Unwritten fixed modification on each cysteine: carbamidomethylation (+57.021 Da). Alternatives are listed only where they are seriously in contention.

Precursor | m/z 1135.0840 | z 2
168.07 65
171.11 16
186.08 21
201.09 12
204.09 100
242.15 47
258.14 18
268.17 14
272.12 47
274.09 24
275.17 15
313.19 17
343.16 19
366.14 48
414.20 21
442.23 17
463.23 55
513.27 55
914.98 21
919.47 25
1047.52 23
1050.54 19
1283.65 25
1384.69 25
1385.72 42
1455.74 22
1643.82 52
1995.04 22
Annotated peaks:
y2+ 275.17
y4+ 463.23
y8+ 919.47
y9+ 1047.52
y11+ 1283.65
y13+ 1455.74
y15+ 1643.82
b2+ 171.11
b3+ 242.15
b4+ 313.19
b5+ 442.23
b6+ 513.27
y2-NH3+ 258.14
int(AE) 201.09
int(AAE) 272.12
int(AAEA) 343.16
First choice: AVAAEALSTATHVQSQLQGMQK
Certainty: 0.99
PTMs: none
Molecular formula: C95H161N29O33S
Mass error: +0.1 ppm
Share of listed intensity explained: 52%
Cleavages seen: 12 of 21
Protein match: Laminin subunit alpha-5 (Lama5, Q61001)
Position in protein: 2636-2657

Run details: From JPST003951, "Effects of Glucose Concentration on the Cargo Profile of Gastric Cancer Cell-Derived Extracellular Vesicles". The sample was obtained from Mus musculus. Sample details: strain: GAN-KP gastric cancer cells; material: extracellular vesicles from conditioned medium. The sample was digested using trypsin. Data were collected on Q Exactive.